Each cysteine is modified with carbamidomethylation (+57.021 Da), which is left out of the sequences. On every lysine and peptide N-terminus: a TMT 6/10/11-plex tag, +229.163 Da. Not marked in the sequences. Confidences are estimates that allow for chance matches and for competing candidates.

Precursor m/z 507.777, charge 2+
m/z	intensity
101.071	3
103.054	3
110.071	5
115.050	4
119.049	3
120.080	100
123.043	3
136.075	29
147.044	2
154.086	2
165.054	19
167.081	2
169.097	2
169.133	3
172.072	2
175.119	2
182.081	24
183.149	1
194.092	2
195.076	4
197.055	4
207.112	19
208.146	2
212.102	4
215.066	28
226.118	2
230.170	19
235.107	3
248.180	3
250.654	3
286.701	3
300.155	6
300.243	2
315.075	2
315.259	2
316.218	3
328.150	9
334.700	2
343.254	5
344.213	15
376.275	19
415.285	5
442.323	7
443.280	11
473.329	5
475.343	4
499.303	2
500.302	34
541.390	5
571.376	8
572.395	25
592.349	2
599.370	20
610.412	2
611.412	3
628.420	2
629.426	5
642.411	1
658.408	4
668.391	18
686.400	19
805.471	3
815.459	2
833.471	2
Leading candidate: NVGVSFY (98%)
Elemental formula: C45[13C]4H72N9[15N]O13; Intensity explained: 60%; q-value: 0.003; Peptide ends: one end was not made by the enzyme
What each peak is:
120.080  F immonium
136.075  Y immonium
182.081  y1
207.112  int(SF-CO)
230.170  whole tag
235.107  int(SF)
316.218  a1
344.213  b1
415.285  a2
443.280  b2
500.302  b3
571.376  a4
599.370  b4
658.408  a5
668.391  b5-H2O
686.400  b5
805.471  a6
815.459  b6-H2O
833.471  b6

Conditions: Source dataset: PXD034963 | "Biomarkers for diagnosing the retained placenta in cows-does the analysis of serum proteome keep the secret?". Biological source: Bos taurus. The study asked whether the serum proteome of dairy cows reveals biomarkers of retained placenta. Serum collected 12-24 h after calving from 9 cows with retained placenta and 6 with physiologic puerperium was compared by TMT-labelled LC-MS/MS, with each run holding five samples plus a pooled internal standard. Recorded for this sample: material: serum; time: 12-24 h after calving; mixed groups: retained placenta and physiologic puerperium samples plus pooled internal standard. The proteins underwent trypsin digestion. Analysis was carried out on Q Exactive.